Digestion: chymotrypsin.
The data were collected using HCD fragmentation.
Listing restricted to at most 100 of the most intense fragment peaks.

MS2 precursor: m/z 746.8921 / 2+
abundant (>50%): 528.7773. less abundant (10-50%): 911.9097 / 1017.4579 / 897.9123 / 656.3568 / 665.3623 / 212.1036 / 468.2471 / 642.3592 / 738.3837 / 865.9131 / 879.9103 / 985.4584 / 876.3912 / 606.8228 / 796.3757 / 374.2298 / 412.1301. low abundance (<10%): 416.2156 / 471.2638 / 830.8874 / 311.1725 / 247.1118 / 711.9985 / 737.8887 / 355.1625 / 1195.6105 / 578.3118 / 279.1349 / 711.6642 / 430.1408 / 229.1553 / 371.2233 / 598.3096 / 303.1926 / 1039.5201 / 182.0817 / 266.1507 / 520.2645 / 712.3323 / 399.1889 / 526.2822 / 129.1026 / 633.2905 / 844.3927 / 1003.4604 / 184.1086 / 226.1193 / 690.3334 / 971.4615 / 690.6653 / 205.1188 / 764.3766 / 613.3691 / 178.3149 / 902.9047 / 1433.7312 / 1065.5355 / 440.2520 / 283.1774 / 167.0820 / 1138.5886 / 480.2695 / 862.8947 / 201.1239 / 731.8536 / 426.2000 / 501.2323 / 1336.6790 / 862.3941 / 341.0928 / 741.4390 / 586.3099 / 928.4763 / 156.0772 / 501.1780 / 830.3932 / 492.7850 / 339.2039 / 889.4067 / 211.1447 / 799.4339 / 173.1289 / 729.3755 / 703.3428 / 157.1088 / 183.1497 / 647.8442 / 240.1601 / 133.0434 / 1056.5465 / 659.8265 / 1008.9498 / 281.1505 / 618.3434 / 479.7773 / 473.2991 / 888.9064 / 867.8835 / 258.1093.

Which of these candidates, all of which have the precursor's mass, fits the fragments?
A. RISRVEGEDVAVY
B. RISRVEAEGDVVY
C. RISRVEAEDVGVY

C
Matched fragment ions of the b and y series: 7 for A, 8 for B and 11 for C.

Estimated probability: 0.99
Marked peaks: 182.0817: y1, 281.1505: y2, 371.2233: b6++, 471.2638: b8++, 520.2645: b9-NH3++, 528.7773: b9++, 578.3118: b10++, 598.3096: b11-NH3++, 606.8228: b11++, 647.8442: b12-NH3++, 656.3568: b12++, 737.8887: prec-H2O++, 738.3837: prec-NH3++, 741.4390: b6, 1039.5201: b9-NH3, 1056.5465: b9, 1138.5886: b10-NH3, 1195.6105: b11-NH3, 1336.6790: y12